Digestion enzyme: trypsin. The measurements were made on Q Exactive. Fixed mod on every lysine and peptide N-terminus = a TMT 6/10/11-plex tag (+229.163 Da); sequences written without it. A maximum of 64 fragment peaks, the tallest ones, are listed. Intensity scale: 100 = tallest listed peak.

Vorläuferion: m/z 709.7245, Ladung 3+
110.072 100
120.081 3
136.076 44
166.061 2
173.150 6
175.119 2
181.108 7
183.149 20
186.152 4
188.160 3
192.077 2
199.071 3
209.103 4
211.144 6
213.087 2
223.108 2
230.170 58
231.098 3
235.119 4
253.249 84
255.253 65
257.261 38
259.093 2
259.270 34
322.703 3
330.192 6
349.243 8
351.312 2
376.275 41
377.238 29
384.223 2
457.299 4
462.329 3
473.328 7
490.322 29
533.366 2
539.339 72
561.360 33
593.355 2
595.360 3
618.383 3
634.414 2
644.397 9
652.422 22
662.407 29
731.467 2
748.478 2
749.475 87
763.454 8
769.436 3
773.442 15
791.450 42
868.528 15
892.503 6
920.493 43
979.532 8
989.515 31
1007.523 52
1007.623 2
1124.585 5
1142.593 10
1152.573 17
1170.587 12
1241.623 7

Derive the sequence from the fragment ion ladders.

Neutral mass 2126.152 Da (precursor m/z 709.7245, 3+).

Series: y; read from: C-terminus; start: water plus a proton (19.018):
y1 376.275: +357.257 = K(+229.16)
y2 539.339: +163.064 = Y
y3 652.422: +113.083 = L/I
y4 749.475: +97.053 = P
Gap from the last y ion to MH+: 1377.68 = a stretch of undetermined residues

b series read N-terminus first; origin at a proton (1.007):
b1 377.238: +376.231 = F with the terminal +229.16
b2 490.322: +113.084 = L/I
b3 561.360: +71.038 = A
b4 662.407: +101.047 = T
b5 791.450: +129.043 = E
b6 920.493: +129.043 = E
b7 1007.523: +87.030 = S
b8 1170.587: +163.064 = Y
b9 1241.623: +71.036 = A

Joining the ladders at b 1241.623 and y 749.475: 137.07 = H

Calculated mass 2126.145 Da; matched peptide FLATEESYAHPIYK. The mass differences alone cannot distinguish L from I.

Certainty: confident, 99%
Marked peaks:
110.072  immonium H
749.475  y_4
539.339  y_2
230.170  whole tag
1007.523  b_7
136.076  immonium Y
920.493  b_6
791.450  b_5
376.275  y_1
561.360  b_3
989.515  b_7-H2O
490.322  b_2
377.238  b_1
662.407  b_4
652.422  y_3
183.149  int(PI-CO)
1152.573  b_8-H2O
773.442  b_5-H2O
1170.587  b_8
1142.593  a_8
644.397  b_4-H2O
763.454  a_5
349.243  a_1
979.532  a_7
1241.623  b_9
181.108  int(AH-CO)
892.503  a_6
211.144  int(PI)
235.119  int(HP)
209.103  int(AH)
120.081  immonium F
462.329  a_2
231.098  int(TE)
259.093  int(EE)
213.087  int(TE-H2O)
634.414  y_3-H2O
731.467  y_4-H2O
533.366  a_3